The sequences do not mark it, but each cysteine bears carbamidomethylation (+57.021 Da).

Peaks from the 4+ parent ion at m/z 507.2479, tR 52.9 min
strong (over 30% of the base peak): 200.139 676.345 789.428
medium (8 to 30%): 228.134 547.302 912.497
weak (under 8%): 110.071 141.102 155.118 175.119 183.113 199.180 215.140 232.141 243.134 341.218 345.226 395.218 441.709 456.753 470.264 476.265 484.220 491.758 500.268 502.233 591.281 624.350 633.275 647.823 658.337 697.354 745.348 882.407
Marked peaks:
imm. H 110.071
y7++ 441.709
b5-H2O 484.220
b5 502.233
y10++ 591.281
b6 633.275
y11++ 647.823
y12++ 697.354
y6 745.348
y7 882.407
Sequences that fit:
- EMALGMVIGELHPDDRDK | 90%
Modified residues: none
Elemental formula: C85H140N24O29S2
Matched intensity: 8%
Cleavages seen: 6 of 17
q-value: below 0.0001
Order not shown by the fragments: E1-G5, G9-L11, P13-K18

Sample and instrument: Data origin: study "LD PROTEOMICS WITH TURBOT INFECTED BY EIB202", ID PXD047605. The sample was prepared from Scophthalmus maximus. Sample details: material: liver lipid droplets; time: 48 hours post-injection; treatment: PBS injection (control). Digestion of the proteins employed trypsin. Fragment spectra were generated by HCD and measured on Q Exactive HF.